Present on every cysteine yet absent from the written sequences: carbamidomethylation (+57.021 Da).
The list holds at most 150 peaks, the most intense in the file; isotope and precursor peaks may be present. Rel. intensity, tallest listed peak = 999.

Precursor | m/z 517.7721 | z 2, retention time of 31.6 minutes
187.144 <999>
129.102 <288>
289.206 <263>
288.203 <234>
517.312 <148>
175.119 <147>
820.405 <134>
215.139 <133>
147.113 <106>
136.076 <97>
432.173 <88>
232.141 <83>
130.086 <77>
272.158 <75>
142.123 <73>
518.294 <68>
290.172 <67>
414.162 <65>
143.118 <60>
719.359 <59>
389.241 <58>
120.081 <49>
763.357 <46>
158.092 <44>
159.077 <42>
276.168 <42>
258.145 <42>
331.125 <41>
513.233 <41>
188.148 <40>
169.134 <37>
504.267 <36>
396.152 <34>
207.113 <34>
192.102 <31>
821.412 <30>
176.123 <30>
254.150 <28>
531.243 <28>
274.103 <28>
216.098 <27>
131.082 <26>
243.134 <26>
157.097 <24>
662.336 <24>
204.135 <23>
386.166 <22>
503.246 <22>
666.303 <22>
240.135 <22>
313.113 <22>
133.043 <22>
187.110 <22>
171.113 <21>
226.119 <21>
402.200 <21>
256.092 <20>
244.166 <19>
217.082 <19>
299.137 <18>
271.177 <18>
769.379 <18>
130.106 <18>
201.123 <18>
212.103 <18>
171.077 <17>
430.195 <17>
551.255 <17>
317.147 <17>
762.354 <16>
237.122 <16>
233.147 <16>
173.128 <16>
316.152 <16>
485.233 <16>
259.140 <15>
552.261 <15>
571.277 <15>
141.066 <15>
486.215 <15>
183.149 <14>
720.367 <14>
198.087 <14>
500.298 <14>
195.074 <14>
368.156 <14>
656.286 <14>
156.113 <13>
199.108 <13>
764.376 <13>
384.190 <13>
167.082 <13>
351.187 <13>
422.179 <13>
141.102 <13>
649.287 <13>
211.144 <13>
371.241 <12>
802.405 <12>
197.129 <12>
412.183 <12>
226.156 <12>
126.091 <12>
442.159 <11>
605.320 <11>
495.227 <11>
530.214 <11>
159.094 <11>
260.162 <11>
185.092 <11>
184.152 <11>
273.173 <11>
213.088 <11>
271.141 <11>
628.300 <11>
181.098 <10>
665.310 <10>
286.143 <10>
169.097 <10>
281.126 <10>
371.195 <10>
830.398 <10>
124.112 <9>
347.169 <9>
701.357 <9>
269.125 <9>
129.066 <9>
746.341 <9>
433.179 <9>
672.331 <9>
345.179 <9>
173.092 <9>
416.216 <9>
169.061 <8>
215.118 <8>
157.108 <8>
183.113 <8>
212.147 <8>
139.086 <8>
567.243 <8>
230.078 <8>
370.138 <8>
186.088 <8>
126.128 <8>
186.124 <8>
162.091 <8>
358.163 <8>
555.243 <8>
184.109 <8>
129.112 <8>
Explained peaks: a2 187.144 | y1-H2O 129.102 | y8 820.405 | b2 215.139 | y1 147.113 | y1-NH3 130.086 | y2-H2O 272.158 | y2 290.172 | y7 719.359 | y3 389.241 | internal-GGTD 331.125 | a2 isotope 188.148 | y4 504.267 | y8 isotope 821.412 | internal-GTD 274.103 | internal-TGG 216.098 | y6 662.336 | internal-GTD-H2O 256.092 | y1-H2O isotope 130.106 | internal-TGGT 317.147 | internal-TDV 316.152 | y7 isotope 720.367 | internal-TGG-H2O 198.087 | b2-H2O 197.129 | y5 605.320 | b7-H2O 628.300 | internal-DVE(+14.02) 358.163
Candidate: TITGGTDVE(+14.02)K [0.90]
Elemental formula: C43H75N11O18
Bond coverage: 8 of 9
Stretches of unproven order: T1-I2

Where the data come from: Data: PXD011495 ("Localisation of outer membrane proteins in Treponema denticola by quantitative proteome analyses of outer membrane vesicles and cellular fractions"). Material from Treponema denticola ATCC 35405 was analysed. Recorded for this sample: strain: ATCC 35405. Proteins were cut into peptides with trypsin. The peptide ions were fragmented by HCD; the mass spectrometer was Q Exactive.